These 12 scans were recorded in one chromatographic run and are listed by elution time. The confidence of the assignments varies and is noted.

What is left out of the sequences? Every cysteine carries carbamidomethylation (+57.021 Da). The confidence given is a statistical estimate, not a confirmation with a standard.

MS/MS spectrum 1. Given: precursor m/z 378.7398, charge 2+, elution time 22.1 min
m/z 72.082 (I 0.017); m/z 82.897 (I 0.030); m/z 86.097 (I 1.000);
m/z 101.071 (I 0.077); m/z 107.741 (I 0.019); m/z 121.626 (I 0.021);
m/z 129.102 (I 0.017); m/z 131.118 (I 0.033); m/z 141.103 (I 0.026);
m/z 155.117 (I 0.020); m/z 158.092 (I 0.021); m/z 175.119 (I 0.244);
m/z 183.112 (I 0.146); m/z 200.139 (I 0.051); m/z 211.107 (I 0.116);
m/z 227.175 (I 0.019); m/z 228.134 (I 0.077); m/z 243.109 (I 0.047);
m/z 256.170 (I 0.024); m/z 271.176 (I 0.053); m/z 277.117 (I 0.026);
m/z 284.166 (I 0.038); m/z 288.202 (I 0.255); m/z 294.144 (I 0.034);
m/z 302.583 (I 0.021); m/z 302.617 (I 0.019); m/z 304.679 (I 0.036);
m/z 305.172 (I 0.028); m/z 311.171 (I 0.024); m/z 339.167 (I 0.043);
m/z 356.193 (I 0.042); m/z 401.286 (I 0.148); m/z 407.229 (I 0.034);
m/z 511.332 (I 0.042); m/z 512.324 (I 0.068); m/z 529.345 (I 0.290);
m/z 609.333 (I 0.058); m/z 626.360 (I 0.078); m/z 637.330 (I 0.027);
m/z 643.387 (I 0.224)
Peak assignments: none
Peptide: unknown

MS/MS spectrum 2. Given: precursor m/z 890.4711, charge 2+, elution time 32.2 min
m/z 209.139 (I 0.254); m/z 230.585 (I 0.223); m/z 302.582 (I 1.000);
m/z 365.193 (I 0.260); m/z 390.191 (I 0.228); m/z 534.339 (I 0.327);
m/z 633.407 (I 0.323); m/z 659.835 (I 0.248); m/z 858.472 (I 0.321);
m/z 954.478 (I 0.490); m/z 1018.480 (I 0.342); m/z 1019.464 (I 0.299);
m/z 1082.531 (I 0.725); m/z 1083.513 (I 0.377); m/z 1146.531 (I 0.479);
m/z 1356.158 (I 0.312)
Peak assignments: 1018.48 y10+; 1146.53 y12+ +GA; 534.34 b5+; 633.41 b6+ +V; 954.48 y10-CH4SO+; 1082.53 y12-CH4SO+; 365.19 HVGA internal
Peptide: IGIIHVGAPAGGM[Oxidation]NQATR via the M+1 peak (confidence 0.60)

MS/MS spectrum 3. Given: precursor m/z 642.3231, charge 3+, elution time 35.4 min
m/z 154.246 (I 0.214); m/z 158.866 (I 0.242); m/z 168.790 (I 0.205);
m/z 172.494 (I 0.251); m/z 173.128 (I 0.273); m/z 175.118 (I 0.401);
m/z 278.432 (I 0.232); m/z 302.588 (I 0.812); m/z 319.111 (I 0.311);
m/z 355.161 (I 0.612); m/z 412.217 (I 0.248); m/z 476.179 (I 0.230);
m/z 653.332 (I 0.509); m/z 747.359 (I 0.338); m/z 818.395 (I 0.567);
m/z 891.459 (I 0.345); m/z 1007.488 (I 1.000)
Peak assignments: 175.12 y1+ +R; 747.36 y6+; 818.40 y7+ +A; 653.33 b6+; 1007.49 b10+; 355.16 PAAD internal
Peptide: EARQPAPAADVAESLQDR via the M+1 peak (confidence 0.90)
Bonds covered: 5 of 17

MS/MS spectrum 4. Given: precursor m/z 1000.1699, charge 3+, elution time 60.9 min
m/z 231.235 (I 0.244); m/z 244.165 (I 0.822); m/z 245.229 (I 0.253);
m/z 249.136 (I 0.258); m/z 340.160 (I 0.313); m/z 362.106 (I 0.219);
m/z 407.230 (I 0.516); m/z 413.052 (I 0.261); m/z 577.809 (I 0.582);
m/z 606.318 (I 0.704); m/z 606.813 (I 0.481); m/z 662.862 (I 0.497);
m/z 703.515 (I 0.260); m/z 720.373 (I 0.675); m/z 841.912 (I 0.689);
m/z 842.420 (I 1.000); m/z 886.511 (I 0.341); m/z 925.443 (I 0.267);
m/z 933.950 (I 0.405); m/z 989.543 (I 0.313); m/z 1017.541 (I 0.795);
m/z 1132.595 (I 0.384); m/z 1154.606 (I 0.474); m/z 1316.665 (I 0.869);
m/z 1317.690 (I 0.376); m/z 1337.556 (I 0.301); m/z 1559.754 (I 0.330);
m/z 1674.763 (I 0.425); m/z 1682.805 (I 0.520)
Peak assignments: 244.17 y2+ +PK; 407.23 y3+ +Y; 1132.60 y10+; 1316.67 y12+ +PS; 1559.75 y15+ +GAD; 1017.54 b8+; 1154.61 b9+ +H; 577.81 b9++; 606.32 b10++ +G; 662.86 b11++ +I; 720.37 b12++ +N[Deamidated]; 1682.81 b15+ +GAD; 841.91 b15++; 933.95 b17++ +PS; 925.44 b17-NH3++; 340.16 PNQ internal; 842.42 b15++ isotope
Peptide: WRYPSLTIHGIN[Deamidated]GADPSPNQTTAIYPK (confidence 0.90)
Bonds covered: 9 of 26

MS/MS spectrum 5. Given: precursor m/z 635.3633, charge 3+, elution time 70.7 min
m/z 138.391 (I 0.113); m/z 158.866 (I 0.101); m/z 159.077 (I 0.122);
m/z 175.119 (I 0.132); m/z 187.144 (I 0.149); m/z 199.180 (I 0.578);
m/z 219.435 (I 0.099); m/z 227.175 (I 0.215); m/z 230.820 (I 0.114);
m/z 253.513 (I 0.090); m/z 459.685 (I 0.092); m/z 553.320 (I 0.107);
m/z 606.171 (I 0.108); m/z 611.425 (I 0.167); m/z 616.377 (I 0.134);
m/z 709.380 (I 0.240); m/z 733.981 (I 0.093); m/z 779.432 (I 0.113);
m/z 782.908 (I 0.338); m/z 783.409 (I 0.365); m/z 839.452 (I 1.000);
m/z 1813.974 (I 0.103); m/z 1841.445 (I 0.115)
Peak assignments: 175.12 y1+ +R; 611.43 y5+; 709.38 y12++; 782.91 y13++ +F; 839.45 y14++ +I; 227.18 b2+ +LI; 199.18 a2+; 783.41 y13++ isotope
Peptide: LIIFSRP[Oxidation]M[Oxidation]STDLLPIR (confidence 0.35)

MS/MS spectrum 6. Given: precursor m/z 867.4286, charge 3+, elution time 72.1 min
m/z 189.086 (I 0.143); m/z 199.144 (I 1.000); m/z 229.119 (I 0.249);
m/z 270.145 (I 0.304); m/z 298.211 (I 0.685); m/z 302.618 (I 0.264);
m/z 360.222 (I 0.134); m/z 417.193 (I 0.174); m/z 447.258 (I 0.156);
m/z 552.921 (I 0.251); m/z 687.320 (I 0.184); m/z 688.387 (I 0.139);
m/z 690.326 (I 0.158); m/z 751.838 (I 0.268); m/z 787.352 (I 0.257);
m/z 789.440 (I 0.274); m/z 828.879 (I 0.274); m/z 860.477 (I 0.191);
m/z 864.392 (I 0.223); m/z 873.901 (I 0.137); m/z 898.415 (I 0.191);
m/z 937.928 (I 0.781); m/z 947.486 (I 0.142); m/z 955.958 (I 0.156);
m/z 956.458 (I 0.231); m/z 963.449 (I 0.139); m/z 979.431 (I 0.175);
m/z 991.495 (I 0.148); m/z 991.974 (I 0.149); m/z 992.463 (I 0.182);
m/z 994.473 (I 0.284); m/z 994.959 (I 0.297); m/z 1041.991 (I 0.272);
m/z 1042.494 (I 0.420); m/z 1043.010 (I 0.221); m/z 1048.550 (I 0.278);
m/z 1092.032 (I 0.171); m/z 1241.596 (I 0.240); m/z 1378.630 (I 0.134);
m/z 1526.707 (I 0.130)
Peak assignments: 1241.60 y11+; 1378.63 y12+ +H; 955.96 y17++; 991.50 y18++ +A; 1041.99 y19++ +T; 189.09 b2+ +TS; 417.19 b4+ +VE; 270.15 b3-H2O+; 956.46 y17++ isotope; 1042.49 y19++ isotope
Peptide: TSVEVTAGQSLFHYVVDTDETATK via the M+2 peak (confidence 0.80); TSVEVTAGQ[Deamidated]SLFHYVVDTDETATK via the M+1 peak (confidence 0.10)

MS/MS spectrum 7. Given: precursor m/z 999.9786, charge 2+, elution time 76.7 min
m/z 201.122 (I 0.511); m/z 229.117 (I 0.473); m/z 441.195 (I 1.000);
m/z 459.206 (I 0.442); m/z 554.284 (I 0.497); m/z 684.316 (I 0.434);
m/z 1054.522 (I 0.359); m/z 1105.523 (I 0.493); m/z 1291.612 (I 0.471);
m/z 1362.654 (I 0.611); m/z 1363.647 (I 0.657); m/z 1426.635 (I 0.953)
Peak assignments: 684.32 y6+; 1426.64 y13+; 229.12 b2+ +DL; 459.21 b4+ +ET; 1105.52 y10-CH4SO+; 441.20 b4-H2O+; 554.28 b5-H2O+; 201.12 a2+
Peptide: DLETIASVDLQEGYAAM[Oxidation]R via the M+1 peak (confidence 0.60)

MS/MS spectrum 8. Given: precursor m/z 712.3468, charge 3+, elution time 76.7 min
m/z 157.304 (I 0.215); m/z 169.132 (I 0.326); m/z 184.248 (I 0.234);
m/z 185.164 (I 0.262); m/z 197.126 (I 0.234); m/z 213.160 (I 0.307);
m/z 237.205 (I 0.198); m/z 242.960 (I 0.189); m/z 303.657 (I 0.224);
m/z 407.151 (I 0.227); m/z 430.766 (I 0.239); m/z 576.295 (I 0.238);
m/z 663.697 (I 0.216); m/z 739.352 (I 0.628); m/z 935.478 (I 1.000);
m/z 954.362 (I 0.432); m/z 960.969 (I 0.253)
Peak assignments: 576.30 y5+; 739.35 y6+ +Y; 935.48 y8+ +PV; 954.36 b8-H2O+; 169.13 PV-CO internal; 197.13 PV internal
Peptide: M[Oxidation]YWGTSETLLPVYQDVSK via the M+2 peak (confidence 0.45); MYW[Oxidation]GTSETLLPVYQDVSK via the M+2 peak (confidence 0.10)

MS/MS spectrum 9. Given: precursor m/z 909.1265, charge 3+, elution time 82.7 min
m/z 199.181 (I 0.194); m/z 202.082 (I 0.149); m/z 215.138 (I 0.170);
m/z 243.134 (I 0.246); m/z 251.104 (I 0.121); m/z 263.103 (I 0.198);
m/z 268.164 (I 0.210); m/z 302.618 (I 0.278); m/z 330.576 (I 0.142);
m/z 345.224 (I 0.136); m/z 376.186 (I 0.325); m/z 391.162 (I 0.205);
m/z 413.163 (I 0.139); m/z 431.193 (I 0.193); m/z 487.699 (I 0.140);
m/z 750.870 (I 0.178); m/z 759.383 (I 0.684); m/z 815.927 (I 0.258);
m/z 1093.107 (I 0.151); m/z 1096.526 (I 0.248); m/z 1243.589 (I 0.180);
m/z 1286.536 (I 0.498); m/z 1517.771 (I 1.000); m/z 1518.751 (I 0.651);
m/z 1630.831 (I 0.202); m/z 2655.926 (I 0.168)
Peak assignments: 1517.77 y13+; 759.38 y13++; 1630.83 y14+ +I; 815.93 y14++; 243.13 b2+ +IE; 750.87 y13-NH3++; 215.14 a2+; 376.19 DFI internal; 391.16 FQD internal; 413.16 PDAE internal
Peptide: IESNFQDFIIPDAEFEALNKLDR via the M+1 peak (confidence 0.60)

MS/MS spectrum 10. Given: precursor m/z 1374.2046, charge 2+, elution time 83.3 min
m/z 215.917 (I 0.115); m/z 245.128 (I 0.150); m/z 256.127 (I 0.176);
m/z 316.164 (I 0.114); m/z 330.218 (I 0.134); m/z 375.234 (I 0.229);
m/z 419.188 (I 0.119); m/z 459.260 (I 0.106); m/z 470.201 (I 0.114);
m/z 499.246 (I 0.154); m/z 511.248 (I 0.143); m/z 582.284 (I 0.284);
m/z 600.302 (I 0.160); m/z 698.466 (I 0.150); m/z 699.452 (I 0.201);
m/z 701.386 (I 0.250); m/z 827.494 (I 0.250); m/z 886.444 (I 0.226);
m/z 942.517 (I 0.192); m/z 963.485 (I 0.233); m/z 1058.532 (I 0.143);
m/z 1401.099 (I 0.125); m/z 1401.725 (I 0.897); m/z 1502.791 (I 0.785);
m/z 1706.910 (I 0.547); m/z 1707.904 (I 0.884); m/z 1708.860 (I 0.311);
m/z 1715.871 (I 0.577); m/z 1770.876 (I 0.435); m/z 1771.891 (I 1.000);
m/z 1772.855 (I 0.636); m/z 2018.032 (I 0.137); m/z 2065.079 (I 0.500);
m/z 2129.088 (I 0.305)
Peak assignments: 375.23 y3+ +TVR; 698.47 y6+ +PLI; 827.49 y7+ +E; 942.52 y8+ +D; 1771.89 y15+; 886.44 y15++; 2129.09 y18+ +PFI; 2065.08 y18-CH4SO+; 256.13 b3-H2O+; 600.30 b7-H2O+; 316.16 APF internal
Peptide: TTASSVAPFIPN[Deamidated]M[Oxidation]LEIDDEPLITVR via the M+1 peak (confidence 0.70); TTASSVAPFIPNM[Oxidation]LEIDDEPLITVR via the M+2 peak (confidence 0.20)

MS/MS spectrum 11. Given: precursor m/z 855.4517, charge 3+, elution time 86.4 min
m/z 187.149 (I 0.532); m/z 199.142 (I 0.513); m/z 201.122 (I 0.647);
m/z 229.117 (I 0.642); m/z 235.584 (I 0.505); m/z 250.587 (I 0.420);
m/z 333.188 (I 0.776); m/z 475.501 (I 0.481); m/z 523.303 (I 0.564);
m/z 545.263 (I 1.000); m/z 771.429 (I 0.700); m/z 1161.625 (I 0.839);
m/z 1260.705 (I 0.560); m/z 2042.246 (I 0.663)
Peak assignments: 333.19 y3+ +GTR; 545.26 y5+ +PD; 771.43 y7+ +IL; 1161.63 y11+; 1260.71 y12+ +V; 229.12 b2+ +LD; 201.12 a2+
Peptide: LDVLDDFDEIKVGVAYILPDGTR via the M+1 peak (confidence 0.90)
Bonds covered: 6 of 22

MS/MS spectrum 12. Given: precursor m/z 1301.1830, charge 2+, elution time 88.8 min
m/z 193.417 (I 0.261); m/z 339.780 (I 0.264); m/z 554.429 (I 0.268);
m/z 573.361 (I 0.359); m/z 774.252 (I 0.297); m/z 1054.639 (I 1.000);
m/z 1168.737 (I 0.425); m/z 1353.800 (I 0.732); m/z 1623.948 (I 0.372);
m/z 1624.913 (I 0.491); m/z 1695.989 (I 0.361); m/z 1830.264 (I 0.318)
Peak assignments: 573.36 y5+; 1054.64 y10+; 1353.80 y12+ +WI; 1623.95 y15+ +GNV
Peptide: TETSEDEIAGNVWISPLLALELAK via the M+2 peak (confidence 0.55)

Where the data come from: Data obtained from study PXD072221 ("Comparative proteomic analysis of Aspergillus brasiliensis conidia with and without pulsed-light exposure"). Taxonomy: Aspergillus brasiliensis CBS 101740. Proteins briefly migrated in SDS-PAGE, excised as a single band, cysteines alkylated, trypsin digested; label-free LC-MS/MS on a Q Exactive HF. The sample: strain: CBS 101740; material: conidia; treatment: untreated control; dose: 0 J/cm2. Digestion protease: trypsin. The instrument used was Q Exactive HF.